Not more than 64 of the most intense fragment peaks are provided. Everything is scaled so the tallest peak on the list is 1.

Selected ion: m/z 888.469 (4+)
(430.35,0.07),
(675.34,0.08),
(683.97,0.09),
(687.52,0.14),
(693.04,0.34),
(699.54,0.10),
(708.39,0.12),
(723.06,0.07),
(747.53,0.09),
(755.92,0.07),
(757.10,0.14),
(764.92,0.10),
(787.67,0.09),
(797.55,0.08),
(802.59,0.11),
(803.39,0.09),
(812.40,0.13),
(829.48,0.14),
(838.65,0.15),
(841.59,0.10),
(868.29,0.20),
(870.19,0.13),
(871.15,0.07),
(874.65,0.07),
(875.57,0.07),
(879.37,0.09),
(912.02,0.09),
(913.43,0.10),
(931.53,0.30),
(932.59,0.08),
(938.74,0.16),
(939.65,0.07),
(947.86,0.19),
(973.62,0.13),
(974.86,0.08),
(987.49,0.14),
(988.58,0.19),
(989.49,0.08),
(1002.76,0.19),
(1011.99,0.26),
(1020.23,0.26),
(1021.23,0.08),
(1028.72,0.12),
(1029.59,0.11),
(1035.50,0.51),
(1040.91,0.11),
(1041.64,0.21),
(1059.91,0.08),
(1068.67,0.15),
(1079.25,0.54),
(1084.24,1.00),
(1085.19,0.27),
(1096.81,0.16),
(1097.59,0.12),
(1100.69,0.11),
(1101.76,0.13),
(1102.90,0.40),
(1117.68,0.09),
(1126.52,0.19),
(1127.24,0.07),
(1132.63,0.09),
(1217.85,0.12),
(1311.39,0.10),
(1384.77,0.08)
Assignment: RIVATGSGSPVAYGVLEAM(ox)YKPGISVEDGTVLAAR
Posterior probability: 0.99
Other possibilities: none in contention
Share of listed intensity explained: 58%
Bond coverage: 15 of 34
Precursor neutral mass: 3549.847 Da
Stretches of unproven order: R1-A12, Y13-V15, P22-I24, S25-V26, G29-V31, A34-R35
Marked peaks: 1084.24 is b21^2+ | 1079.25 is b32^3+ | 1102.90 is b33^3+ | 693.04 is y14^2+ | 931.53 is y9 | 1020.23 is b20^2+ | 1011.99 is y19^2+ | 1126.52 is b34^3+ or y34-H2O^3+ | 947.86 is y18^2+ | 1096.81 is b12 | 938.74 is b19^2+ or y18-H2O^2+ | 838.65 is y16^2+ | 1068.67 is y20^2+ or a12 | 829.48 is b9 or b17^2+ | 757.10 is y15^2+ | 687.52 is y7 | 812.40 is b9-NH3 or b24^3+ | 1217.85 is b24^2+ | 708.39 is b15^2+ | 802.59 is y8 | 1100.69 is y11-NH3 | 764.92 is b16^2+ or y22^3+ | 1132.63 is b22^2+ or y34^3+ | 912.02 is y17^2+ | 1117.68 is y11 | 932.59 is y9 isotope | 1384.77 is y14 | 675.34 is y19^3+ | 430.35 is y4

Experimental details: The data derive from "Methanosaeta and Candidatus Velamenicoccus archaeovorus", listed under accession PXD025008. Conditions of this sample: run type: fraction series; organism: Methanosaeta and Candidatus Velamenicoccus archaeovorus (enrichment culture); material: cells; medium: methanogenic medium with limonene as carbon source; fraction: gel slice 10. Digestion was done with trypsin. Mass spectrometer: LTQ Orbitrap Velos. Fragmentation method: CID. Fragment m/z values are accurate only to about 0.5.